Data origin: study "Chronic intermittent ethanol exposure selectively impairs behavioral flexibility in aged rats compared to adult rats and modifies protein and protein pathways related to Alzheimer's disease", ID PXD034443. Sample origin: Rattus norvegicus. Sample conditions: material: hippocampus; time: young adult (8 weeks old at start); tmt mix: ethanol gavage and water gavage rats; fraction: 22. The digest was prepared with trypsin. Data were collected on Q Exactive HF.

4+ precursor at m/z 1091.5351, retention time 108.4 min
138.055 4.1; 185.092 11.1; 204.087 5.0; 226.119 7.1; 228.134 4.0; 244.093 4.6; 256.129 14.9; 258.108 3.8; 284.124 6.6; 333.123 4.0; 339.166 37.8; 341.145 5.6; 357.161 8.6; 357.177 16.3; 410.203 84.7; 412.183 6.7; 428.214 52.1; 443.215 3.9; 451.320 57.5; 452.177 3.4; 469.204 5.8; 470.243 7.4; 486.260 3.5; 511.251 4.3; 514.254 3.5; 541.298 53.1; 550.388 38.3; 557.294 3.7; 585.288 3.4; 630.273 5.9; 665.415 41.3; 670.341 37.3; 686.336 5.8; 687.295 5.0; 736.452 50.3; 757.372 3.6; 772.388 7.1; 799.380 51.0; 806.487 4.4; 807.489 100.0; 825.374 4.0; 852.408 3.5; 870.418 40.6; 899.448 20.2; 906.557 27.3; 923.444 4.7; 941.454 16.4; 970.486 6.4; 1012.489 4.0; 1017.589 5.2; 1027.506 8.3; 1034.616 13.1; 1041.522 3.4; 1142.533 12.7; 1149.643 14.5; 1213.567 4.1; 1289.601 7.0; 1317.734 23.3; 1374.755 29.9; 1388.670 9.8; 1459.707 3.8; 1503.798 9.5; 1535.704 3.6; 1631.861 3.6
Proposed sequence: (ac)-AAATALEEAAAPM(ox)GALC(cam)GLVQDFVMGQQEGPADQVAADVK(tmtpro) (weak, 50%) or (ac)-AAATALEEAAAPMGALC(cam)GLVQDFVM(ox)GQQEGPADQVAADVK(tmtpro) (weak, 45%)
Precursor neutral mass: 4362.111 Da
Fragment ions (top candidate): 185.09 -> b2 | 226.12 -> int. GPA | 228.13 -> a3 | 244.09 -> int. QD | 256.13 -> b3 | 258.11 -> int. QE | 284.12 -> int. EGP | 339.17 -> b4-H2O | 341.15 -> int. GPAD | 357.18 -> b4 | 410.20 -> b5-H2O | 412.18 -> int. QEGP | 428.21 -> b5 | 443.22 -> int. ALEE | 451.32 -> y1 | 511.25 -> int. PADQV | 541.30 -> b6 | 550.39 -> y2 | 665.42 -> y3 | 670.34 -> b7 | 736.45 -> y4 | 799.38 -> b8 | 807.49 -> y5 | 852.41 -> b9-H2O | 870.42 -> b9 | 906.56 -> y6 | 923.44 -> b10-H2O | 941.45 -> b10 | 1012.49 -> b11 | 1017.59 -> y7-NH3 | 1034.62 -> y7 | 1149.64 -> y8 | 1317.73 -> y10 | 1374.76 -> y11 | 1503.80 -> y12 | 1631.86 -> y13